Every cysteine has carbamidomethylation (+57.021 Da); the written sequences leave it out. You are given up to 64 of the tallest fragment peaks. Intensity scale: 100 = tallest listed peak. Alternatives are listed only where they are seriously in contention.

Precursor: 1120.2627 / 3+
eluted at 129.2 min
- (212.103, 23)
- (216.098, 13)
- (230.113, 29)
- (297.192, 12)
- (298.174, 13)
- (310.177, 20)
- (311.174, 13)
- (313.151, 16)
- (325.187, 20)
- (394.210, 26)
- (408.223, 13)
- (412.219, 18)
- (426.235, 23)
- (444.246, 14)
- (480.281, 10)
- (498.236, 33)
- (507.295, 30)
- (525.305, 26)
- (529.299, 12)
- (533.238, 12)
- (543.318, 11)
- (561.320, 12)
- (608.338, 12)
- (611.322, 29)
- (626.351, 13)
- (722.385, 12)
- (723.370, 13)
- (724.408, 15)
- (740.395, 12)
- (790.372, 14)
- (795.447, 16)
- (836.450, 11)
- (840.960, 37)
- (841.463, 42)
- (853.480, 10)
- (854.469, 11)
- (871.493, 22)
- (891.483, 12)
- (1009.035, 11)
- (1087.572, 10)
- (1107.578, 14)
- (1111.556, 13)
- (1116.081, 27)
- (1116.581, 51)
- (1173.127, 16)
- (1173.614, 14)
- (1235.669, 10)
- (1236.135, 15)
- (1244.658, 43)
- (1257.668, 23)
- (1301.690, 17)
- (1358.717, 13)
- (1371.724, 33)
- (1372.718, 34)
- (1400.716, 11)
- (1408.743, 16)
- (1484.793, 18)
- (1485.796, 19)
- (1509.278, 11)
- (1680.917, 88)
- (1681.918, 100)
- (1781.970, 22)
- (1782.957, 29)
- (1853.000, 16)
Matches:
1) GATITVTNIGSIGGTYATPVINHPEVAILGMYK [confident, 99%]
PTMs: none; Molecular formula: C151H244N38O46S; Monoisotopic mass: 3357.7643 Da; Precursor error: +0.6 ppm; Cleavages seen: 17 of 32; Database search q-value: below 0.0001; Neutral mass: 3357.766 Da
Annotated peaks:
ion	m/z
y15+ isotope	1681.918
y15+	1680.917
y21++ isotope	1116.581
y24++	1244.658
y15++ isotope	841.463
y15++	840.960
y12+ isotope	1372.718
y12+	1371.724
y4+	498.236
y5+	611.322
b3+	230.113
y21++	1116.081
b6-H2O+	525.305
b3-H2O+	212.103
b5-H2O+	426.235
y11+	1257.668
b9+	871.493
y16+	1781.970
b4-H2O+	325.187
y2+	310.177
y13+ isotope	1485.796
y13+	1484.793
y27++	1408.743
y7+	795.447
y17+	1853.000
y24-NH3++	1236.135
y6+	724.408
y21-NH3++	1107.578
b5+	444.246
internal-TN	216.098
internal-TPV	298.174
b7-H2O+	626.351
y16++	891.483
b8-H2O+	740.395
b9-NH3+	854.469
b6+	543.318
y20++	1087.572
b9-H2O+	853.480

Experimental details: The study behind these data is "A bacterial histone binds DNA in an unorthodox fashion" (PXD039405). Experimental condition: organism: Bdellovibrio bacteriovorus; material: cells; extract: whole cell extract; method: Q Exactive, HCD, 120 min gradient. The enzyme used for digestion was trypsin. The technique used to fragment the peptides was HCD.